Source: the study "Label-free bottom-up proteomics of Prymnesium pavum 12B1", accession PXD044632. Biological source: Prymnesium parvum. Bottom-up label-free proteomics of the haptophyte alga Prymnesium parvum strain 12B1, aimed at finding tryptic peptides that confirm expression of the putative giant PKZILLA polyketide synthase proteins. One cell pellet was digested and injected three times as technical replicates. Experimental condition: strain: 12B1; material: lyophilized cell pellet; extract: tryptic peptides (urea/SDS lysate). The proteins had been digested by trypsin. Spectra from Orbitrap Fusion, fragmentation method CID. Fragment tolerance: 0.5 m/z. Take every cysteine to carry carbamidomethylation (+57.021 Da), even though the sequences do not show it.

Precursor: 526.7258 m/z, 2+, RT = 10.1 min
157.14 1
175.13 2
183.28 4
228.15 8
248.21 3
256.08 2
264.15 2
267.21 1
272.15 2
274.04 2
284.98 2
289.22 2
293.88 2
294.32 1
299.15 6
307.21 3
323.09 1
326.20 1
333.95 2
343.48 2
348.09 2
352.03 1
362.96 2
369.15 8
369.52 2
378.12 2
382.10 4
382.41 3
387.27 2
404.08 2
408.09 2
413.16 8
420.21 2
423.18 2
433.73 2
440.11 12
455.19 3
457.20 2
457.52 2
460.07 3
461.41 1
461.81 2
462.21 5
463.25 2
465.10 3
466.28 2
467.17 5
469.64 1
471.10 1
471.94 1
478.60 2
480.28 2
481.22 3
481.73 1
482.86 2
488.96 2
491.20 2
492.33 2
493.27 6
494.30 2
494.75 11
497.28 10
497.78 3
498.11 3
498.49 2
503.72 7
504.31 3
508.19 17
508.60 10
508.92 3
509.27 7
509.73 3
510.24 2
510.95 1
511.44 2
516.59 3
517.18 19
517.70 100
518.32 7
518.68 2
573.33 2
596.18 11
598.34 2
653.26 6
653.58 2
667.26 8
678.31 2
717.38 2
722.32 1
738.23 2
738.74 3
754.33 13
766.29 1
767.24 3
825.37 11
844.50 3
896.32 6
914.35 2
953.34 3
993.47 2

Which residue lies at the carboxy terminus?
The residue is lysine (K).

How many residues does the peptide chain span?
9 residues in total.

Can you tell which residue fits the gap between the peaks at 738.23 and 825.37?
The interval measures 87.14 and matches serine (S), residue mass 87.03.

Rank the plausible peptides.
* QVSAAECCK (98%)

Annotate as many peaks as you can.
  307.21 y2
  467.17 y3
  596.18 y4
  667.26 y5
  738.23 y6
  825.37 y7
  228.15 b2
  457.20 b5
  289.22 y2-H2O
  369.15 b4-NH3
  440.11 b5-NH3
  517.70 p-H2O²⁺

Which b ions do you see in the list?
b2 and b5.

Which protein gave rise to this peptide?
Uncharacterized protein (AB1Y20_019752, A0AB34JUX2), residues 39 to 47 (not unique: other genes encoding it, 1).

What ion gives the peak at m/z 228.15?
The peak at m/z 228.15 belongs to b2, i.e. the first 2 residues (QV), charge 1+.

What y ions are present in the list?
y2, y3, y4, y5, y6 and y7.